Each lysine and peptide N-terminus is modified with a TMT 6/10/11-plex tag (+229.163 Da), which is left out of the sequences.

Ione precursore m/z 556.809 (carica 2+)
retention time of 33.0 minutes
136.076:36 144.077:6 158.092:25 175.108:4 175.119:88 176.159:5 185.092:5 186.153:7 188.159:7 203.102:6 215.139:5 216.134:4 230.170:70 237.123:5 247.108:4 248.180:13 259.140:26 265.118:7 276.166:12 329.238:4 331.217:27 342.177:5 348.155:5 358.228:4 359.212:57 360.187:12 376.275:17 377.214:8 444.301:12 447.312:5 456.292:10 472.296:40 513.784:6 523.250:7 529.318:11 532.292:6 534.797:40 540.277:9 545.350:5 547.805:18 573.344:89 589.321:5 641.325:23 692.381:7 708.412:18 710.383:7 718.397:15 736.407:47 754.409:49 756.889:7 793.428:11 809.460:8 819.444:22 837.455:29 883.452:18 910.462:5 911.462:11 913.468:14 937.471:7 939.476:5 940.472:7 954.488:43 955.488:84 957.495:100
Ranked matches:
  EITYTTR: likely
  ELTYTTR: long shot
Precursor neutral mass: 1111.603 Da
Ion assignments for the leading candidate: b3 = 573.344, y1 = 175.119, whole tag = 230.170, b1 = 359.212, y6 = 754.409, b4 = 736.407, b2 = 472.296, imm(Y) = 136.076, b5 = 837.455, a1 = 331.217, y2-17 = 259.140, y1-17 = 158.092, y5 = 641.325, b5-18 = 819.444, parent-18(2+) = 547.805, a4 = 708.412, b4-18 = 718.397, y3-17 = 360.187, a2 = 444.301, y2 = 276.166, y4 = 540.277, y3 = 377.214, a5 = 809.460, y4-17 = 523.250, int(TY) = 265.118, int(TT) = 203.102, int(TY-28) = 237.123, a3 = 545.350, int(TT-18) = 185.092, int(IT) = 215.139, int(TT-28) = 175.108, int(TY-18) = 247.108

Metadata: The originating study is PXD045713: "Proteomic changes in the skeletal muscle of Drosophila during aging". The sample analysed here came from Drosophila melanogaster. Recorded for this sample: run type: fraction series; strain: w1118; material: thorax (skeletal muscle), male; mixed conditions: age 1 week and 8 weeks; fraction: 10. The protein sample was treated with trypsin for digestion. Precursors were fragmented using HCD; instrument: Orbitrap Fusion.